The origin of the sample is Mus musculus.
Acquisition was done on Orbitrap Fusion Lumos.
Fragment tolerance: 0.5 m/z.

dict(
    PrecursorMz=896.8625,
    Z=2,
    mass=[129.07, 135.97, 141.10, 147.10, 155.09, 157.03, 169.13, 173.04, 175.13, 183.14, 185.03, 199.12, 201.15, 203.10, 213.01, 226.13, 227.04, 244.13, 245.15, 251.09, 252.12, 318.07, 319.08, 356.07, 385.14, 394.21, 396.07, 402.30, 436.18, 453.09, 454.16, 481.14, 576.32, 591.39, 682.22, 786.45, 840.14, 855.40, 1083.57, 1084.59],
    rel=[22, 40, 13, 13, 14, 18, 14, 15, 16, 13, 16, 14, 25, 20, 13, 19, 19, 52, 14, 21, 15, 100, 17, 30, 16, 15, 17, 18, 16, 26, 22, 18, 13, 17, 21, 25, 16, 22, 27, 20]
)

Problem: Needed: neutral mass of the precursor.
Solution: Multiplying (m/z − 1.00728) by 2 gives a neutral mass of 1791.710 Da.

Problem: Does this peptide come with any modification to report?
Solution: Yes. What should be reported: phosphorylation on S8.

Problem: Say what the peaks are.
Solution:
y(1)-18 129.07
immonium Y 135.97
y(1) 147.10
a(2) 175.13
b(2)-18 185.03
b(2) 203.10
y(2)-18 226.13
y(2) 244.13
b(3) 318.07
y(4) 402.30
a(4) 453.09
b(4) 481.14
y(11)^2 591.39
y(8) 786.45
y(9)-98 855.40
y(11)-98 1083.57

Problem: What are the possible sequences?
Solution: SDDYMPMS(ph)PTSVSAPK
Match confidence: 95%

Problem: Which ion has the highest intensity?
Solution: The identity of the m/z 318.07 peak is b(3): the first 3 residues (SDD), charge 1+.

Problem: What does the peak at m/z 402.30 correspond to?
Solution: At m/z 402.30: y(4), corresponding to the last 4 residues (SAPK), charge 1+.

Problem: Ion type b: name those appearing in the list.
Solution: b2, b3 and b4.